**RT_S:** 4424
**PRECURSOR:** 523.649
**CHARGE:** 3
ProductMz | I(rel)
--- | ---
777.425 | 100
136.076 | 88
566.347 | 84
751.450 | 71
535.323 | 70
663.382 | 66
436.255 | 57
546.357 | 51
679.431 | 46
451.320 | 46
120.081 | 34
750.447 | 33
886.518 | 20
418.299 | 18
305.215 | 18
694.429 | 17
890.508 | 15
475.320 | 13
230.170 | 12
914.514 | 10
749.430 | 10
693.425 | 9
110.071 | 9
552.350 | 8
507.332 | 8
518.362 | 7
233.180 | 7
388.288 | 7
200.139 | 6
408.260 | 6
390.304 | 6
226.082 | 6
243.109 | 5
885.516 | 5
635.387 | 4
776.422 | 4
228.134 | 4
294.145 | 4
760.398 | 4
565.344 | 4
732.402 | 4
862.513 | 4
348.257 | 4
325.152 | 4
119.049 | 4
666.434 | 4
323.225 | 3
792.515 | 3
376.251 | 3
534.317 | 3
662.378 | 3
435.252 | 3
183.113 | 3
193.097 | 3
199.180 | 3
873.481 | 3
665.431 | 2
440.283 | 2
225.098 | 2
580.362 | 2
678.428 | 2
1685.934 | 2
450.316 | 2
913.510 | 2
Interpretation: [TMTpro]-MVQNLLDK[TMTpro]
Confidence in the match: confident
Modifications: a TMTpro tag on the N-terminus and a TMTpro tag on K8
Formula: C57[13C]14H123N13[15N]4O19S
Theoretical neutral mass: 1567.9253 Da
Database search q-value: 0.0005
Protein match: Sacsin (Sacs, D4A1D3)
Neutral mass: 1567.925 Da
Matched peaks: 200.139 is int. VQ-CO; 228.134 is int. VQ; 243.109 is int. QN; 305.215 is whole tag; 408.260 is a1; 436.255 is b1; 451.320 is y1; 507.332 is a2; 535.323 is b2; 566.347 is y2; 635.387 is a3; 663.382 is b3; 679.431 is y3; 749.430 is a4; 760.398 is b4-NH3; 777.425 is b4; 792.515 is y4; 862.513 is a5; 873.481 is b5-NH3; 890.508 is b5

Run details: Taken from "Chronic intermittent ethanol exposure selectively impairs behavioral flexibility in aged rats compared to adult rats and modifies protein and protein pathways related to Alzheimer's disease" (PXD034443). The material is from Rattus norvegicus. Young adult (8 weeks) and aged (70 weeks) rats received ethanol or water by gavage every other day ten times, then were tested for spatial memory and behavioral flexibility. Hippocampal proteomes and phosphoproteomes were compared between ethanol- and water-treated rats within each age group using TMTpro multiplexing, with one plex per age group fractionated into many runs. Experimental condition: material: hippocampus; time: young adult (8 weeks old at start); tmt mix: ethanol gavage and water gavage rats; fraction: 13. Proteins were proteolysed with trypsin. The experiment used Q Exactive HF as its mass spectrometer.